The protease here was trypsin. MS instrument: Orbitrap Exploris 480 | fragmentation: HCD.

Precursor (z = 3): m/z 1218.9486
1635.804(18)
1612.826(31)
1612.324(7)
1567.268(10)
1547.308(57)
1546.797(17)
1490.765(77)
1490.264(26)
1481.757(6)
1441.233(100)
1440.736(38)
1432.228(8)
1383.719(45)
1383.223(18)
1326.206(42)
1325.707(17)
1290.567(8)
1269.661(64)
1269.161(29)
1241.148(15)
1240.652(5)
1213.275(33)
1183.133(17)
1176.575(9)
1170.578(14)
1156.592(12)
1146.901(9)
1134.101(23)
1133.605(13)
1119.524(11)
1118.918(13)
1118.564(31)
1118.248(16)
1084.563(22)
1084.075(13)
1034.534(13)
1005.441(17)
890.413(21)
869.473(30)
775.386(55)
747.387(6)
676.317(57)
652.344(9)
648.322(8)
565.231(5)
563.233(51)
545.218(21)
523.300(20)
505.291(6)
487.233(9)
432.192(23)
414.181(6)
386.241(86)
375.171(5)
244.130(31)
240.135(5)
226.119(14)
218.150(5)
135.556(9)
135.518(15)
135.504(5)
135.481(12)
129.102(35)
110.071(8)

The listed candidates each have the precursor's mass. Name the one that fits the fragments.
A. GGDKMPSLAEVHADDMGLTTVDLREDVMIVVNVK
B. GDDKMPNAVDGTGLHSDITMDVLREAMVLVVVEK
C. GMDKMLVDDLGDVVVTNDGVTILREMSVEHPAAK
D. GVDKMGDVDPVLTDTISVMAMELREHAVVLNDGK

Answer: C
Looking at matched b and y ions, we get 0 for A, 0 for B, 24 for C and 0 for D.

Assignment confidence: very strong, 99%
Ion assignments:
mz,ion
110.071,immonium H
129.102,y1-H2O
218.150,y2
240.135,int(PAA)
244.130,int(DK)
375.171,int(MDK)
386.241,y4
414.181,b4-H2O
432.192,b4
523.300,y5
545.218,b5-H2O
563.233,b5
648.322,a6
652.344,y6
676.317,b6
747.387,a7
775.386,b7
869.473,y16++
890.413,b8
1005.441,b9
1034.534,y19++
1084.075,y20++
1133.605,y21++
1134.101,y21++ M+1
1183.133,y22++
1213.275,precursor-NH3+++
1240.652,y23++
1241.148,y23++ M+1
1269.161,y24++
1269.661,y24++ M+1
1290.567,b12
1325.707,y25++
1326.206,y25++ M+1
1383.223,y26++
1383.719,y26++ M+1
1440.736,y27++
1441.233,y27++ M+1
1481.757,y28-NH3++
1490.264,y28++
1490.765,y28++ M+1
1546.797,y29++
1547.308,y29++ M+1
1612.324,y30++